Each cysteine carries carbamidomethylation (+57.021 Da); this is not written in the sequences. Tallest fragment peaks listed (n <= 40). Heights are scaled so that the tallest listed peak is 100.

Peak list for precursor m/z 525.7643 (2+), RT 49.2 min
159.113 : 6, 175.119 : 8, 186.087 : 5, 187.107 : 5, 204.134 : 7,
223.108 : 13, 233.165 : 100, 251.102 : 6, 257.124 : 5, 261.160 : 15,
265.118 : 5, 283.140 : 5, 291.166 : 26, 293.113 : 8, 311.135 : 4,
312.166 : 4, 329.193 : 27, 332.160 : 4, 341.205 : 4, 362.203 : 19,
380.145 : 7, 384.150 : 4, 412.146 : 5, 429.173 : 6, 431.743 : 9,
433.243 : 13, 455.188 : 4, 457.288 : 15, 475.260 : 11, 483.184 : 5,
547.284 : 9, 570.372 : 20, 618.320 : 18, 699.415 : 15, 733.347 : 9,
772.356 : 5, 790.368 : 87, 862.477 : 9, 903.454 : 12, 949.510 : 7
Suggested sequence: FLGDANAASGK [99%]
Mods: none
Chemical formula: C45H71N13O16
Mass error: -0.1 ppm
Intensity explained: 62%
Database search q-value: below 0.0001
Source protein: Zinc metalloprotease (SPO1668, Q5LSU8)
Residues: 81-91
Taxon: Ruegeria pomeroyi
Residues the ladder does not order: G10-K11
Explained peaks:
| m/z | ion |
|---|---|
| 233.17 | a2 |
| 790.37 | y9 |
| 291.17 | y3 |
| 362.20 | y4 |
| 618.32 | y7 |
| 261.16 | b2 |
| 433.24 | y5 |
| 903.45 | y10 |
| 733.35 | y8 |
| 547.28 | y6 |
| 204.13 | y2 |
| 187.11 | y2-NH3 |
| 257.12 | int. ANA |
| 186.09 | int. AN |
| 772.36 | y9-H2O |
Likely co-fragmented peptide: VSYELKPGR, 2+, precursor 524.79. Ions: y1 175.12, y3 329.19, y4 457.29, y5 570.37, y6 699.42, y7 862.48, y8 949.51

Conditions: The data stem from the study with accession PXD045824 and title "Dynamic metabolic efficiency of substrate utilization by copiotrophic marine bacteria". Species in the dataset: Alteromonas macleodii and Ruegeria pomeroyi DSS-3. Recorded for this sample: strain: DSS-3; material: cells; medium: acetate. The proteins were cleaved with trypsin. Data acquired on Orbitrap Fusion.